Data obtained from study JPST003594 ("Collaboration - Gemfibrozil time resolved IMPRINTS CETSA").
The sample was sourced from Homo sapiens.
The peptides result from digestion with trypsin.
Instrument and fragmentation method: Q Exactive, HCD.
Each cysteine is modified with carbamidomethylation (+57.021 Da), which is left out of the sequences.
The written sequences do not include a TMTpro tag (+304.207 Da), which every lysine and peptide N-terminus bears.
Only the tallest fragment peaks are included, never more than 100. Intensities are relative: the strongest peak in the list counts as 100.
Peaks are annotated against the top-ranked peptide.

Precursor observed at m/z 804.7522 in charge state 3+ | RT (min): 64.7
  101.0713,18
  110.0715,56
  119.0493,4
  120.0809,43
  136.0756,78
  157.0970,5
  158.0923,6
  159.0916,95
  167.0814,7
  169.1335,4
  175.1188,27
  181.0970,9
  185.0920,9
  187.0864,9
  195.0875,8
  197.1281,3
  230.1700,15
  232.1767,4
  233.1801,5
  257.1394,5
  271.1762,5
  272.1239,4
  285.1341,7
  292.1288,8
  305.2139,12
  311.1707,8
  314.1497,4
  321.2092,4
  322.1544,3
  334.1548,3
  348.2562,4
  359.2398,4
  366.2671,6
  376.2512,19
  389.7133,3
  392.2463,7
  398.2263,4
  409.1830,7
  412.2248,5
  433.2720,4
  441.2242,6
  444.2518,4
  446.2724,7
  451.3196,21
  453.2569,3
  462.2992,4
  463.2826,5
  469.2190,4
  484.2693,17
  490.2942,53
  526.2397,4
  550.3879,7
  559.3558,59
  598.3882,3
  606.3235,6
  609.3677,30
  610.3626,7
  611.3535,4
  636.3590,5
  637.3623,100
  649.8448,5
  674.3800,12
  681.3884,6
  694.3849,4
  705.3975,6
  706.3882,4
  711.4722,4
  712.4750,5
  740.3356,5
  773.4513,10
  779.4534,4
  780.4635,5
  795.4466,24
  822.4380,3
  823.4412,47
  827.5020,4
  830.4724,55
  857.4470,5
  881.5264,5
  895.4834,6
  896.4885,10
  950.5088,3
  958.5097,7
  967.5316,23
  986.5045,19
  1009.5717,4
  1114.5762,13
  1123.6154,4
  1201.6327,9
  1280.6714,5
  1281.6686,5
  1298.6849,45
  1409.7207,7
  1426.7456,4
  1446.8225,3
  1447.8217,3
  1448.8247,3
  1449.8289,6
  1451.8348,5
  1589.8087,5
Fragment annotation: 175.1188 [y1 +R], 359.2398 [y3 +AL], 446.2724 [y4 +S], 559.3558 [y5 +L], 674.3800 [y6 +D], 773.4513 [y7 +V], 830.4724 [y8 +G], 967.5316 [y9 +H], 484.2693 [y9++], 1201.6327 [y11 +SF], 1298.6849 [y12 +P], 649.8448 [y12++], 1426.7456 [y13 +Q], 1589.8087 [y14 +Y], 376.2512 [b1 +A], 490.2942 [b2 +N], 637.3623 [b3 +F], 823.4412 [b4 +W], 986.5045 [b5 +Y], 158.0923 [y1-NH3], 271.1762 [y2-NH3], 950.5088 [y9-NH3], 1280.6714 [y12-H2O], 1281.6686 [y12-NH3], 1409.7207 [y13-NH3], 348.2562 [a1], 462.2992 [a2], 609.3677 [a3], 795.4466 [a4], 958.5097 [a5], 157.0970 [int GV], 167.0814 [int PS-H2O], 185.0920 [int PS], 195.0875 [int HG], 257.1394 [int FH-CO], 272.1239 [int GVD], 285.1341 [int FH], 292.1288 [int YQ], 334.1548 [int FW], 409.1830 [int HGVD], 441.2242 [int FHGV], 469.2190 [int PSFH], 526.2397 [int PSFHG], 101.0713 [imm. Q], 110.0715 [imm. H], 120.0809 [imm. F], 136.0756 [imm. Y], 159.0916 [imm. W], 305.2139 [whole tag]
Likeliest peptide: ANFWYQPSFHGVDLSALR, 99%
Mods: only the fixed ones; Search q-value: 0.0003; From protein: Histone-arginine methyltransferase CARM1 (CARM1, Q86X55); Protein positions: 310-327; Observed mass: 2411.235 Da; Residues the ladder does not order: S8-F9, A16-L17